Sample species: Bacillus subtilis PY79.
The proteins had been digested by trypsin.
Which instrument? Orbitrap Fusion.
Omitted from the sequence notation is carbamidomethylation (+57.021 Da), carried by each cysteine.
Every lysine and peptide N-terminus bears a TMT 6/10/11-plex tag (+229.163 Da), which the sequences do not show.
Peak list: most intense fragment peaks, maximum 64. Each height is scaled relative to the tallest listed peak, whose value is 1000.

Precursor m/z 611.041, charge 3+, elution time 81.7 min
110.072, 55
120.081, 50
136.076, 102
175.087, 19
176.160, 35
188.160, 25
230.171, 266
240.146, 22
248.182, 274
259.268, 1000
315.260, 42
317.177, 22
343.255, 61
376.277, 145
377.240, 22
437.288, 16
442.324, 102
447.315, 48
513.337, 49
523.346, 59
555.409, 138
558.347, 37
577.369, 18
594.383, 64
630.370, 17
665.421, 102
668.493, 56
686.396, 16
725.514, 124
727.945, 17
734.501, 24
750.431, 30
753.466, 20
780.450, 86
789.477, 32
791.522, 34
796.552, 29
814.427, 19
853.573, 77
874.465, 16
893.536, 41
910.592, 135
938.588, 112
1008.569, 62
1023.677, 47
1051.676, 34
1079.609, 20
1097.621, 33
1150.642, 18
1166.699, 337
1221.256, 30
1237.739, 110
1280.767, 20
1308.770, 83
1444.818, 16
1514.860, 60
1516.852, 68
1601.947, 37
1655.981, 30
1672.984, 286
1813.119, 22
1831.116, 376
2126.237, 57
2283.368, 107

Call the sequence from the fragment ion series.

From precursor m/z 611.041 and charge 3+, the neutral mass comes to 1830.101 Da.

We read the y series from the C-terminus, starting from water plus a proton (19.018):
y1 376.277: +357.259 = K(+229.16)
y2 523.346: +147.069 = F
y3 594.383: +71.037 = A
y4 665.421: +71.038 = A
y5 780.450: +115.029 = D
y6 893.536: +113.086 = L/I
y8 1097.621: +204.085 = maybe F + G; order not shown
Remainder from the last y ion to MH+: 733.49 = maybe F + K(+229.16), after taking off the terminal +229.16; order not shown

b series, read from the N-terminus, beginning at a proton (1.007):
b1 377.240: +376.233 = F with the terminal +229.16
b2 734.501: +357.261 = K(+229.16)
b3 791.522: +57.021 = G
b4 938.588: +147.066 = F
b5 1051.676: +113.088 = L/I
b6 1166.699: +115.023 = D
b7 1237.739: +71.040 = A
b8 1308.770: +71.031 = A
Last b -> MH+ - H2O (whole peptide): 504.33 = maybe F + K(+229.16); order not shown

The peptide in the match is FKGFIDAAFK, at 1830.101 Da by calculation. The mass differences alone cannot distinguish L from I.

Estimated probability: 0.99
Fragment annotation: 120.081 is imm(F), 230.171 is intact tag, 376.277 is y1, 377.240 is b1, 523.346 is y2, 594.383 is y3, 665.421 is y4, 727.945 is y9++, 734.501 is b2, 780.450 is y5, 791.522 is b3, 893.536 is y6, 910.592 is a4, 938.588 is b4, 1023.677 is a5, 1051.676 is b5, 1079.609 is y8-H2O, 1097.621 is y8, 1166.699 is b6, 1237.739 is b7, 1308.770 is b8, 1831.116 is precursor